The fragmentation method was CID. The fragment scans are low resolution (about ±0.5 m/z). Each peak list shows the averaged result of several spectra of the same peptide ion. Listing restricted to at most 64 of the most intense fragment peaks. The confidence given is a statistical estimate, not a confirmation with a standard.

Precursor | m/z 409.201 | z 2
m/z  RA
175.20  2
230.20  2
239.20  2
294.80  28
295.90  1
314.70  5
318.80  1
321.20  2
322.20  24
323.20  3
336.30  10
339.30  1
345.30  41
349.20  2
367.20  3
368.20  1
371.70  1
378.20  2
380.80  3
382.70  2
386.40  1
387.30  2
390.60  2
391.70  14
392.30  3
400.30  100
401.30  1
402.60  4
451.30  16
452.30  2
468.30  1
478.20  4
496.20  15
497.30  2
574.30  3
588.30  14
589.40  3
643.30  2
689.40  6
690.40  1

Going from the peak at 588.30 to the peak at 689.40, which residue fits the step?
Measured gap 101.10 versus residue mass 101.05: a match to threonine (T).

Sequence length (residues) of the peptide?
A total of 7 residues.

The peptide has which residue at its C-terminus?
R = arginine.

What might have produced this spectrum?
- GATHEFR	99%

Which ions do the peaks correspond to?
y4++ (294.80), y2 (322.20), y5-H2O++ (336.30), y5++ (345.30), b4 (367.20), b4 iso1 (368.20), y6++ (380.80), precursor-H2O++ (400.30), y3 (451.30), y3 iso1 (452.30), b5-H2O (478.20), b5 (496.20), b5 iso1 (497.30), y4 (588.30), y4 iso1 (589.40), y5 (689.40), y5 iso1 (690.40)

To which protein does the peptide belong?
Alpha-2-macroglobulin (A2m, P06238), residues 112 to 118.

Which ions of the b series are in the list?
b4 and b5.